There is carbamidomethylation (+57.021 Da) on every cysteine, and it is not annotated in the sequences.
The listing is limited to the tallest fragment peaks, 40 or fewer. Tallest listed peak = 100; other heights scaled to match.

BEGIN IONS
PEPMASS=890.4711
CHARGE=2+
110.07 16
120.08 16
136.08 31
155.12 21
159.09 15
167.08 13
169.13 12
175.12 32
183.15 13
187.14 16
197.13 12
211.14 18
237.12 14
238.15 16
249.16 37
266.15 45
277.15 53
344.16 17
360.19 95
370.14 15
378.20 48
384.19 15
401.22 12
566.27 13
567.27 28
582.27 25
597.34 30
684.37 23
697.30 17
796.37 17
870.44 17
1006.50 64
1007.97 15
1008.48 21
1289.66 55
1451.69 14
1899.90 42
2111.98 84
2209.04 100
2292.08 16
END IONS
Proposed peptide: IYTIPSVPIVDCFQK (secure)
Elemental formula: C83H130N18O23S; Calculated monoisotopic mass: 1778.9277 Da; Error: -0.0 ppm; Intensity explained: 39%; Bonds covered: 7 of 14; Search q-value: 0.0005; Neutral mass: 1778.928 Da
Annotated peaks: [(120.08, "immonium F"), (136.08, "immonium Y"), (249.16, "a2"), (277.15, "b2"), (360.19, "b3-H2O"), (378.20, "b3"), (582.27, "y4"), (697.30, "y5"), (796.37, "y6"), (1006.50, "y8"), (1289.66, "y11")]

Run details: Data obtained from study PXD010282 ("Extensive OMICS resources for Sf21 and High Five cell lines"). Organisms in this study: Spodoptera frugiperda and Trichoplusia ni. Protein digestion was performed with trypsin. Charge deconvolution was applied to those fragments whose charge was readable.